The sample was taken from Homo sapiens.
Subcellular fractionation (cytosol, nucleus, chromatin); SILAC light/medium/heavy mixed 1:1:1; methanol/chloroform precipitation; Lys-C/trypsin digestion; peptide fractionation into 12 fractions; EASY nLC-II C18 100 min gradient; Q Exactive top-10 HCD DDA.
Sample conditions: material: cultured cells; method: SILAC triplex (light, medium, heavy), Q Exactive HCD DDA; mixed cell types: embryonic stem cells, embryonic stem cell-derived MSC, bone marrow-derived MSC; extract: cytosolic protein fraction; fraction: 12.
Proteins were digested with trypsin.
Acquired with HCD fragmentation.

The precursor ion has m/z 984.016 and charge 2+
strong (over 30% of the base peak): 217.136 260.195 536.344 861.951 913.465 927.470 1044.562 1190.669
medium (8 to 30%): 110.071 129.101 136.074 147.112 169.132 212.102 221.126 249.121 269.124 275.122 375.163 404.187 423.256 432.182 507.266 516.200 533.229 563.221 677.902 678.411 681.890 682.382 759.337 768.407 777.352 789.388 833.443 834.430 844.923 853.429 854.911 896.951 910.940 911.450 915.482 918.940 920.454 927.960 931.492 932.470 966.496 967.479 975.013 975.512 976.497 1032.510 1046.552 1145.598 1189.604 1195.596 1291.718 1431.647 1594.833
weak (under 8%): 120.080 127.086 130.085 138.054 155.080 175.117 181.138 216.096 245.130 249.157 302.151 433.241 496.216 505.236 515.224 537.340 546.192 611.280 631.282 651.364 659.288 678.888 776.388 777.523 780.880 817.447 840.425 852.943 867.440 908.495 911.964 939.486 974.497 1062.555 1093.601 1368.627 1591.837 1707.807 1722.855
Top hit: IMGPNYTPGKKEDLYLK, 0.99
Modifications: none | Monoisotopic mass: 1966.0234 Da | Share of listed intensity explained: 44% | Residues whose order the peaks leave open: P4-Y6, P8-K10, K11-E12
Marked peaks: 1190.669 (y10); 861.951 (y15^2); 260.195 (y2); 217.136 (a2); 536.344 (y4); 927.470 (y16^2); 975.512 (precursor-18^2 13C); 1291.718 (y11); 129.101 (y1-18); 423.256 (y3); 147.112 (y1); 833.443 (y14^2); 975.013 (precursor-18^2); 269.124 (int. GPN); 759.337 (b7-18); 853.429 (y15-17^2); 136.074 (immonium Y); 777.352 (b7); 375.163 (int. PNY); 432.182 (int. GPNY); 130.085 (y1-17); 1707.807 (b15); 651.364 (y5); 302.151 (b3); 852.943 (y15-18^2); 496.216 (b5-17); 659.288 (b6-17); 908.495 (y7); 245.130 (b2)